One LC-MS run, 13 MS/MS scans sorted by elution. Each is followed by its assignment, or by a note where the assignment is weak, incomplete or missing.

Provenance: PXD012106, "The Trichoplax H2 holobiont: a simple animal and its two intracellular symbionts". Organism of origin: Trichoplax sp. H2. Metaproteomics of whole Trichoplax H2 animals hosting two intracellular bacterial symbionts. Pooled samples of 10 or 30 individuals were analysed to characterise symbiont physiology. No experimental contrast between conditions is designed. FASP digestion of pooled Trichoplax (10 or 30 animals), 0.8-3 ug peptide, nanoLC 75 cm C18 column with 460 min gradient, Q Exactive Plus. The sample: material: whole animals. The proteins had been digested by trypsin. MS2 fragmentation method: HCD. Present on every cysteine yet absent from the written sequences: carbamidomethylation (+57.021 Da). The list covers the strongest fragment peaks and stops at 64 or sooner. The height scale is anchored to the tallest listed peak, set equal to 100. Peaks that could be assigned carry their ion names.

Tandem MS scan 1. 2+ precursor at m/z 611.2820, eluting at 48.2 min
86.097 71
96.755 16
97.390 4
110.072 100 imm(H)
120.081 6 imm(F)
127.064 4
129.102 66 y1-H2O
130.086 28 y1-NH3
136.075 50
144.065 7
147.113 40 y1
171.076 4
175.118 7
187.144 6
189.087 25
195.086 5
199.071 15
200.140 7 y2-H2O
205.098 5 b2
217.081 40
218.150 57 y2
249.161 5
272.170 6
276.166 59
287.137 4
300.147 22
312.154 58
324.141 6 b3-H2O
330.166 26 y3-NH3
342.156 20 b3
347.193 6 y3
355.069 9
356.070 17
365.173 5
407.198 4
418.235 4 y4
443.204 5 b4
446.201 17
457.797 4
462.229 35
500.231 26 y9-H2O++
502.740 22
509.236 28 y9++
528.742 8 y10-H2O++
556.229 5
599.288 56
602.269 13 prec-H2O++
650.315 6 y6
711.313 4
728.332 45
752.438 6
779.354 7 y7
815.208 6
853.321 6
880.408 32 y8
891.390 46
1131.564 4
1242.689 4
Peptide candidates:
1) FGHTETMAEAK, 0.99
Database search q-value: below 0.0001
Apparently also in the isolation window: DTLYEHGETR, charge 2, m/z 610.78; its peaks: 175.12 y1; 217.08 b2; 276.17 y2; 462.23 y4; 599.29 y5; 728.33 y6; 891.39 y7

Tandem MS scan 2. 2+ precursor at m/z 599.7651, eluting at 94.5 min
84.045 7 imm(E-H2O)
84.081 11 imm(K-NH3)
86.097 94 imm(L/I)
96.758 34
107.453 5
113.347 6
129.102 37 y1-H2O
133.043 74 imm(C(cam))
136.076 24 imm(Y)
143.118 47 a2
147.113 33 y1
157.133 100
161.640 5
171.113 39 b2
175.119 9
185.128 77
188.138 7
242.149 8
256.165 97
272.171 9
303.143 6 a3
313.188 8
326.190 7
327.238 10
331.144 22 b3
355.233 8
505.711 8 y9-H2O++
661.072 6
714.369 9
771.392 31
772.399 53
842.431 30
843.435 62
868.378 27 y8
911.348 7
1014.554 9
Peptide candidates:
1) LGCPEMGGYSK, 0.90
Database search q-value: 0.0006

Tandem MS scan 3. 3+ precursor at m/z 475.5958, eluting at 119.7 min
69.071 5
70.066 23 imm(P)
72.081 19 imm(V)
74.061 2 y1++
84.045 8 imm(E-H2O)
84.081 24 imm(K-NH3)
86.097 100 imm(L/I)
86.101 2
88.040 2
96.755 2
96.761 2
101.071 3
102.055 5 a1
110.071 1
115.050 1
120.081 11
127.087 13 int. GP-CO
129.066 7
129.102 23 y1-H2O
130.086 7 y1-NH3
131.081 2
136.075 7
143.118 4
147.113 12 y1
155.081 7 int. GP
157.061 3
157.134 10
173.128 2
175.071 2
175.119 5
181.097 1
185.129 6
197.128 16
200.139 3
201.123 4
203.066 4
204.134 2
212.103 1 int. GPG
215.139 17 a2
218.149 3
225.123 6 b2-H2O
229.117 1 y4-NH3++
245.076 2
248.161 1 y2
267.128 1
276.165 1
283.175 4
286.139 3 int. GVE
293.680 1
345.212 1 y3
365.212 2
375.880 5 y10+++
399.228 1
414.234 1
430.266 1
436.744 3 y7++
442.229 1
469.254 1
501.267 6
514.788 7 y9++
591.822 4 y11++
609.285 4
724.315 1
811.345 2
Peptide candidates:
1) EIGPGVEIREPTK, 0.99
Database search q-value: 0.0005

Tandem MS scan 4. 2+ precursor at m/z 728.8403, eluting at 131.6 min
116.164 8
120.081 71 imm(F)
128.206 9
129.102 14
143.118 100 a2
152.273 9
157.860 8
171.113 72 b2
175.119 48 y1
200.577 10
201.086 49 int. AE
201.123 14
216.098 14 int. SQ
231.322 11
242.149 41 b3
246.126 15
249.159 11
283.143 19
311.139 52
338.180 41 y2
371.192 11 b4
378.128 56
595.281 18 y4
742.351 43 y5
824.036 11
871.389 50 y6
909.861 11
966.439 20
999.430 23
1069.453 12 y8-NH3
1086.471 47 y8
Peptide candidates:
1) GIAESQEFQEYR, 0.99
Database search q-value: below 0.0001

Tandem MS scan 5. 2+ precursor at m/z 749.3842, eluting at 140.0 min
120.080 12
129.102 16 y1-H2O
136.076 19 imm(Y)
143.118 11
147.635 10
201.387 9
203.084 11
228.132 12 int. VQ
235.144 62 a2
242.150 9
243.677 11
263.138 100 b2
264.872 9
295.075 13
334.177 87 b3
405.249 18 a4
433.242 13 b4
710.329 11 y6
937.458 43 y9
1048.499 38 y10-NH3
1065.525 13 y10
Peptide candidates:
1) VYAVQGAVTDVM[+15.9949]TK, 0.90
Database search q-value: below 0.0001

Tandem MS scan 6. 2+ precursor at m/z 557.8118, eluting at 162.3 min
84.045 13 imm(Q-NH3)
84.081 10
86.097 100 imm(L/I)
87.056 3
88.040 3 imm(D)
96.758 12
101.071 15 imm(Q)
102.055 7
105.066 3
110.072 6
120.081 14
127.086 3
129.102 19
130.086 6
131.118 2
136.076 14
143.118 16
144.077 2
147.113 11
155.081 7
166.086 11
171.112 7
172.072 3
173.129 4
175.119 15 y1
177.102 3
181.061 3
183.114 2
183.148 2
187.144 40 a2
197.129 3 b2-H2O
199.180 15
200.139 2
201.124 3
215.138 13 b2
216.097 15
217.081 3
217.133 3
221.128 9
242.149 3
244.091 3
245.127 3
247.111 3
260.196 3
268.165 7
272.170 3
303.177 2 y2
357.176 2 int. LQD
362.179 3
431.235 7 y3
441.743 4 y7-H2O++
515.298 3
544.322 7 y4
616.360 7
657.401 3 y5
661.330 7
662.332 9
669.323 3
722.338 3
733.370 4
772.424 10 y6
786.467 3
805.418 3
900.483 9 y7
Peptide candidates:
1) TLQDLIQQR, 0.99
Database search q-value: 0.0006

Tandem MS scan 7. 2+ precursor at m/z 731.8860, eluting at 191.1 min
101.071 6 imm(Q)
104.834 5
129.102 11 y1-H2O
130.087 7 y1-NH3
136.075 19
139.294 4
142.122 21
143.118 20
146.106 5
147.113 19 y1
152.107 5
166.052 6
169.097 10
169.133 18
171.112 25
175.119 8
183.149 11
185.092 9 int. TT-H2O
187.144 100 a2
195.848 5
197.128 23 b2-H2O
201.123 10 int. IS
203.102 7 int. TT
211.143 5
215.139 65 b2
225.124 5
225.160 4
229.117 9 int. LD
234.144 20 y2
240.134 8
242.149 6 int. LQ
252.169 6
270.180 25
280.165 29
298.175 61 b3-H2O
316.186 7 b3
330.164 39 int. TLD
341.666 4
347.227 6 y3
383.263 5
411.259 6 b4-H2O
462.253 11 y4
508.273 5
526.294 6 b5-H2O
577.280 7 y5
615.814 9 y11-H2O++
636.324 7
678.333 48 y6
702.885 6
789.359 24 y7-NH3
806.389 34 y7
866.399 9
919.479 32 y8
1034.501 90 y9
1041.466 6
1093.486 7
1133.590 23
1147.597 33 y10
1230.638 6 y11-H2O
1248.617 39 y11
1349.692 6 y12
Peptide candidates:
1) LTTLDLQTDDISK, 0.99
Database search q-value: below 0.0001

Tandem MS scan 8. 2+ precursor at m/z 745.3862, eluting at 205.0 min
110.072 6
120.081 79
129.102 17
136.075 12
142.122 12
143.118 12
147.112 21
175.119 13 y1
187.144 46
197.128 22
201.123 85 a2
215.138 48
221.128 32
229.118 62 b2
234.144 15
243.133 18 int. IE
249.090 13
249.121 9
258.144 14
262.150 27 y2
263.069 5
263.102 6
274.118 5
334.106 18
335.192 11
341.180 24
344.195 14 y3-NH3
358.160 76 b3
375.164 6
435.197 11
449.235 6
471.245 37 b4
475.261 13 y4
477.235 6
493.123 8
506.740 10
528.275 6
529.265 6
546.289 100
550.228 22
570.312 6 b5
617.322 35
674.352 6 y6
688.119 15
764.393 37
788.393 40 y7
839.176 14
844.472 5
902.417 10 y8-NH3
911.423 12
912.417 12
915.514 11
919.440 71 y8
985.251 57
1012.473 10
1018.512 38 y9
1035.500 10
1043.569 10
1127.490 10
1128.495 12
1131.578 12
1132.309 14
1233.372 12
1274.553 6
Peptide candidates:
1) DIELVMNQANVSR isolated at M+1, 0.90
Apparently also in the isolation window: LTFDTM[+15.9949]FAPNTSK, charge 2, m/z 744.85; its peaks: 147.11 y1; 215.14 b2; 234.14 y2; 335.19 y3; 449.24 y4; 477.24 b4; 546.29 y5; 617.32 y6; 764.39 y7; 911.42 y8; 1012.47 y9

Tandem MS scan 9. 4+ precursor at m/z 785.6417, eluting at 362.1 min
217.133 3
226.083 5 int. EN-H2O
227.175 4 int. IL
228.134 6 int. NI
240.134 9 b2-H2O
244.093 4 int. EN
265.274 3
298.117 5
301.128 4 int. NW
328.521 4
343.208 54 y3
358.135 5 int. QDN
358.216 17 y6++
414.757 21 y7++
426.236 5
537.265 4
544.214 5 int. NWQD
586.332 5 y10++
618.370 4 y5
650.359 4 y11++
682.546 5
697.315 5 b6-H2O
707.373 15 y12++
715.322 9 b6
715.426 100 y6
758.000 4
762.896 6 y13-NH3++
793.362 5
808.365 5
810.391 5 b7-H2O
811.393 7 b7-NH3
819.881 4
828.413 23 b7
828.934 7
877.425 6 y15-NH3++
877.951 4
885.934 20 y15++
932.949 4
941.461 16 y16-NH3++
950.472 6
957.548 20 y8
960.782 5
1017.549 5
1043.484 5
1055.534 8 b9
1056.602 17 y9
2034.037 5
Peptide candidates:
1) EKDVENILNWQDNQNQDVEIPFKPAR, 0.99
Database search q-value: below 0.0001

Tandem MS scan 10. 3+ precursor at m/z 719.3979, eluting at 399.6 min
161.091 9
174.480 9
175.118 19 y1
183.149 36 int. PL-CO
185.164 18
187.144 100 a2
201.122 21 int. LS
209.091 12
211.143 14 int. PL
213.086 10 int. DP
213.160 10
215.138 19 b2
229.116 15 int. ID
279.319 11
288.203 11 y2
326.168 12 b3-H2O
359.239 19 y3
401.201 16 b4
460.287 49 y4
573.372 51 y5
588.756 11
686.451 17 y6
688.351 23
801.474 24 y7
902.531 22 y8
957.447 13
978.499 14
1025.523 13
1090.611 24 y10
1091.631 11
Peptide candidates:
1) TLEGIDPLGGLSTTDILTAIR, 0.99
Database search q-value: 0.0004

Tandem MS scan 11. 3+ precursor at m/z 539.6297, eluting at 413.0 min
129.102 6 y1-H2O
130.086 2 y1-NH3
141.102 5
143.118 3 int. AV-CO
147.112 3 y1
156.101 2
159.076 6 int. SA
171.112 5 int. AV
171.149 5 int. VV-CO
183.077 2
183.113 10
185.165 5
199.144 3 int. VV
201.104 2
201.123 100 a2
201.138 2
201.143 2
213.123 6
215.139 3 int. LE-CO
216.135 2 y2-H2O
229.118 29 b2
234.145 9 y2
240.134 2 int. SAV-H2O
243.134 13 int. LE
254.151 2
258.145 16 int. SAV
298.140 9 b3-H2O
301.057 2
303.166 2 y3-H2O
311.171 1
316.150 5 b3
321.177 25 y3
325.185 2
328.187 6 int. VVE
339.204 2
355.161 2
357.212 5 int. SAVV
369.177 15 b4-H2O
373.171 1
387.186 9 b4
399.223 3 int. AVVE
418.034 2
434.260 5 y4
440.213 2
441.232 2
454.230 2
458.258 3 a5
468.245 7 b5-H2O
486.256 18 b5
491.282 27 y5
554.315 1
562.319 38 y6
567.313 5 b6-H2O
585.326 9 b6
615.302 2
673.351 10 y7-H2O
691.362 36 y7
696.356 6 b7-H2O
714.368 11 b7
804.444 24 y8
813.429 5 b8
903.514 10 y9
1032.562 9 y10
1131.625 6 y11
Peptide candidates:
1) DLSAVVEVLEAGLSSK, 0.99
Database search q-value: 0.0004

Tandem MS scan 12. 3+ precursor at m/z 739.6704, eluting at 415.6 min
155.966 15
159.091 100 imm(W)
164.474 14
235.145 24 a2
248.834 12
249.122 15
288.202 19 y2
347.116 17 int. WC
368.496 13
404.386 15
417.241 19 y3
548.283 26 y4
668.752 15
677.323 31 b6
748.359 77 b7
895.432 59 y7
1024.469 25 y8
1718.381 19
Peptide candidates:
1) YVDDLAAVWCEFAEMELR, 0.90
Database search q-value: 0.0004

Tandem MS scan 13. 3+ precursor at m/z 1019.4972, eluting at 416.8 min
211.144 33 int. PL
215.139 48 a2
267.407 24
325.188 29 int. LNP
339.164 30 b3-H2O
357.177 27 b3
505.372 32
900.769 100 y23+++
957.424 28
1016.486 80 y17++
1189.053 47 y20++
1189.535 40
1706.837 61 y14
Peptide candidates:
1) ELNPLLDDDPEVGISWLFEHTVMQMK, 0.60
2) other, 0.40